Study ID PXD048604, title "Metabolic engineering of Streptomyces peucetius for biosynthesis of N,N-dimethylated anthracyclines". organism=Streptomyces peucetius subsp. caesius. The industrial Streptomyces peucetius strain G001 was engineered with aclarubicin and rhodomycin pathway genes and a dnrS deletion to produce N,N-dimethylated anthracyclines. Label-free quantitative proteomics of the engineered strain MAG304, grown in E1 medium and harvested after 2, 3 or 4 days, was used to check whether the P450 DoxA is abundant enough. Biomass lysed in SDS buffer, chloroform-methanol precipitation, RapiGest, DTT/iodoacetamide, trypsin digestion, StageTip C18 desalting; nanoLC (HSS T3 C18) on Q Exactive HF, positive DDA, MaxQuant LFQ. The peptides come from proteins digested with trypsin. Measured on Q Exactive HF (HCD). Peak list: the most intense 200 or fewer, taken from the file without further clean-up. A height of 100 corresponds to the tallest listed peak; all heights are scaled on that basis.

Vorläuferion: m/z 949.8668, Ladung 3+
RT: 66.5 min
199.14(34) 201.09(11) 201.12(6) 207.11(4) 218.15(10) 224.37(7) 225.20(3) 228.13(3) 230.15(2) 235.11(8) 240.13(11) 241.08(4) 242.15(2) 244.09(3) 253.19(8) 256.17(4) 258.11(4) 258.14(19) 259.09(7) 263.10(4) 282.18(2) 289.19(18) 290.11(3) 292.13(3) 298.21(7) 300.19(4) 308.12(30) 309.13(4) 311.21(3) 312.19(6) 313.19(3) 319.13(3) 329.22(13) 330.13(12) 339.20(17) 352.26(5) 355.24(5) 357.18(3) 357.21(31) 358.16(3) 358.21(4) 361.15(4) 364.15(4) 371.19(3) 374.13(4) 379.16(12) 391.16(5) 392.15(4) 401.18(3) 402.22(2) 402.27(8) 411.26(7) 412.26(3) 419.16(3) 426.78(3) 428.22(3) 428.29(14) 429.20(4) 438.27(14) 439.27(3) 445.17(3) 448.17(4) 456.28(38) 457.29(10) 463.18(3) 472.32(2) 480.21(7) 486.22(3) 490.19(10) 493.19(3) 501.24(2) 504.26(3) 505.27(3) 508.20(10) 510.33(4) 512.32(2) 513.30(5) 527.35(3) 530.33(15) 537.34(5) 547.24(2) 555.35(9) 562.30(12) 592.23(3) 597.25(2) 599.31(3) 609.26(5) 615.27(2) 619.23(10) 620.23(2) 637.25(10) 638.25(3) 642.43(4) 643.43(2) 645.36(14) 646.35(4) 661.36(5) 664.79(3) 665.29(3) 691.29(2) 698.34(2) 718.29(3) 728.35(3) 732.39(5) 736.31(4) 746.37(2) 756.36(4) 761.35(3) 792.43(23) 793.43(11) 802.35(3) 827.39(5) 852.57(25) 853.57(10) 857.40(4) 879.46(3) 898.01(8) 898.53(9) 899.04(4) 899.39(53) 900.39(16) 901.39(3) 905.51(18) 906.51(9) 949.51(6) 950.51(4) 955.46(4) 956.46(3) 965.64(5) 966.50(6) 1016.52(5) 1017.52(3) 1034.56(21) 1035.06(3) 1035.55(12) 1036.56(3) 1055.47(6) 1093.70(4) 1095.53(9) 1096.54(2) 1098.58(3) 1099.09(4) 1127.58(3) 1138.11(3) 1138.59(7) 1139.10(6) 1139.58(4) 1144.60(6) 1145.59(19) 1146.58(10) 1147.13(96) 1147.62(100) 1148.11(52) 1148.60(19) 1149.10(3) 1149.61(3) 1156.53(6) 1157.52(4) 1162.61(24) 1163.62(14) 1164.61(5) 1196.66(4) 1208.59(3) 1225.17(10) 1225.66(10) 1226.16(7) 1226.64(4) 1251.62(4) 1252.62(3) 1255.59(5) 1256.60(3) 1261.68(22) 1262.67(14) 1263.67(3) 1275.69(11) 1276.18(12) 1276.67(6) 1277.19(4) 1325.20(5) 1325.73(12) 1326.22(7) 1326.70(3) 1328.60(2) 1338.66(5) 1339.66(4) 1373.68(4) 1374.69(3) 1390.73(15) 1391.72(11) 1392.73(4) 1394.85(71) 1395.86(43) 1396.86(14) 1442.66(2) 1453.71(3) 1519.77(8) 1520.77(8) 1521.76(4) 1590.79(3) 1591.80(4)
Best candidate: VVVTGVPGATGDREDPGFQLPLGLLALR
ID confidence: 90%
PTMs: none
Elemental formula: C128H211N35O38
Calculated mass: 2846.5654 Da
Precursor error: +4.6 ppm
Share of listed intensity explained: 45%
Bond coverage: 14 of 27
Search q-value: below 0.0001
Protein: Molybdopterin-dependent oxidoreductase (OGH68_13400, A0ABY6IHM3)
Protein's organism: Streptomyces peucetius
Observed mass: 2846.579 Da
Order taken from the database: G8-A9, T10-D12, R13-D15, P16-F18, P21-L22, G23-L24, L25-R28
Fragment annotation: 199.14 is b2, 240.13 is int(VTG-H2O), 258.14 is int(VTG), 282.18 is int(VVT-H2O), 298.21 is b3, 300.19 is int(VVT), 339.20 is int(QLP), 355.24 is int(GLLA), 357.21 is int(VVTG), 401.18 is int(DRE), 426.78 is y8 2+, 428.29 is a5, 438.27 is b5-H2O, 439.27 is b5-H2O isotope, 456.28 is b5, 457.29 is b5 isotope, 472.32 is y4, 527.35 is a6, 537.34 is b6-H2O, 555.35 is b6, 642.43 is y6, 643.43 is y6 isotope, 852.57 is y8, 853.57 is y8 isotope, 898.01 is y16 2+, 965.64 is y9, 1034.56 is y19 2+, 1035.06 is y19 2+ isotope, 1093.70 is y10, 1098.58 is y21 2+, 1099.09 is y21 2+ isotope, 1138.11 is y22-H2O 2+, 1138.59 is y22-NH3 2+, 1139.10 is y22-NH3 2+ isotope, 1147.13 is y22 2+, 1147.62 is y22 2+ isotope, 1148.11 is y22 2+ 2nd isotope, 1196.66 is y23 2+, 1225.17 is y24 2+, 1225.66 is y24 2+ isotope, 1226.16 is y24 2+ 2nd isotope, 1275.69 is y25 2+, 1276.18 is y25 2+ isotope, 1276.67 is y25 2+ 2nd isotope, 1325.20 is y26 2+, 1394.85 is y13, 1395.86 is y13 isotope, 1396.86 is y13 2nd isotope, 1453.71 is b15, 1590.79 is b17-NH3, 1591.80 is b17-NH3 isotope
Probably mixed in: SGYAEEVQELFDQLAAK [z=2] - 218.15 is y2, 289.19 is y3, 308.12 is b3, 379.16 is b4, 402.27 is y4, 508.20 is b5, 530.33 is y5, 637.25 is b6, 645.36 is y6, 736.31 is b7, 792.43 is y7, 905.51 is y8, 1162.61 is y10, 1261.68 is y11, 1390.73 is y12